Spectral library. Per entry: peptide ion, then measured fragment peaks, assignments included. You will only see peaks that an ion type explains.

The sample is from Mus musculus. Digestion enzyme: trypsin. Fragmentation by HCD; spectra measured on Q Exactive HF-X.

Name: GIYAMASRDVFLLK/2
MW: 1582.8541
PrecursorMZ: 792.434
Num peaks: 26
120.081 769 Imm-F
129.102 999 y1-H2O
130.086 430 y1-NH3
136.076 812 Imm-Y
147.113 793 y1
235.106 128 int(YA)
242.186 104 y2-H2O
260.197 552 y2
334.176 260 b3
373.281 175 y3
405.213 139 b4
483.229 83 b9 2+
520.351 81 y4
619.419 72 y5
707.382 136 y12 2+
965.451 219 b9
1064.520 198 b10
1179.658 123 y10
1183.594 57 a11
1211.588 385 b11
1250.695 114 y11
1296.682 150 a12
1324.673 403 b12
1409.762 101 a13
1413.761 75 y12
1437.756 176 b13
Confidence: near certain

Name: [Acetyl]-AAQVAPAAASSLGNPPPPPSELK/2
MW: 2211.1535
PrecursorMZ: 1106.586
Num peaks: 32
169.097 31 int(AP)
185.092 143 b2
200.103 215 int(AQ)
240.134 60 int(APA)
299.171 68 int(AQV)
311.171 77 int(APAA)
313.150 622 b3
382.207 43 int(LGNP)
384.223 61 a4
398.204 67 int(PAAAS)
412.219 858 b4
483.256 519 b5
573.323 48 y5
580.309 66 b6
651.347 46 b7
670.377 142 y6
722.384 79 b8
767.430 410 y7
793.422 66 b9
864.482 253 y8
943.528 33 y9-H2O
961.534 999 y9
1075.583 55 y10
1132.601 171 y11
1245.677 59 y12
1332.708 50 y13
1419.745 88 y14
1490.778 68 y15
1561.819 34 y16
1712.891 54 y18-NH3
1729.914 295 y18
1800.959 64 y19
Confidence: near certain

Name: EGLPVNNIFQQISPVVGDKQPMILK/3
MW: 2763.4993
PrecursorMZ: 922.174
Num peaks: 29
197.129 383 int(PV)
229.095 184 int(NN)
257.124 121 int(QQ)
260.197 329 y2
276.134 165 int(FQ)
300.156 183 b3
311.172 389 int(PVN)
342.178 220 int(NNI)
373.281 105 y3
404.193 235 int(FQQ)
425.214 368 int(PVNN)
517.277 109 int(IFQQ)
538.299 543 int(PVNNI)
564.825 110 y10 2+
601.375 462 y5
662.887 491 y12 2+
685.368 152 int(PVNNIF)
706.405 399 y13 2+
762.945 155 y14 2+
822.458 501 y22 3+
857.532 205 y7
1021.080 196 y18 2+
1029.577 686 y9
1128.646 400 y10
1135.128 394 y20 2+
1233.191 383 y22 2+
1324.770 999 y12
1411.798 782 y13
1524.886 220 y14
Confidence: near certain